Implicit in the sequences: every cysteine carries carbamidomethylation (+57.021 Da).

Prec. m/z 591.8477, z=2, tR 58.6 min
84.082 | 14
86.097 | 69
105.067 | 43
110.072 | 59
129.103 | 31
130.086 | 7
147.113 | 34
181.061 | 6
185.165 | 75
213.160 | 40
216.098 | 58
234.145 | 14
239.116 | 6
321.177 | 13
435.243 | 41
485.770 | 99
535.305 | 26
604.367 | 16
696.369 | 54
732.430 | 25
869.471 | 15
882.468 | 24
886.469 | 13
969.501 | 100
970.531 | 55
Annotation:
ion	m/z
y1 +K	147.113
y2 +S	234.145
y3 +S	321.177
y6 +GLL	604.367
y7 +Q	732.430
y8++ +H	435.243
y9 +T	970.531
y9++	485.770
y10++ +V	535.305
b2 +IV	213.160
y1-H2O	129.103
y1-NH3	130.086
a2	185.165
TH internal	239.116
imm(K-NH3)	84.082
imm(L/I)	86.097
imm(H)	110.072
Possible identities:
* IVTHQGLLSSK (prob. 0.99)
Cleavages seen: 8 of 10; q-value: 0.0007; Source protein: Integration host factor subunit beta (ihfB, P0A128); Species: Pseudomonas putida; Residues whose order the peaks leave open: G6-L8

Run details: Biological source: Pseudomonas putida KT2440. Recorded for this sample: strain: PaW85 (KT2440 isogenic); material: whole cells; genotype: truA deletion; medium: M9 glucose + casamino acids; time: mid-log phase. Proteins were cut into peptides with trypsin. MS/MS acquired on LTQ Orbitrap XL.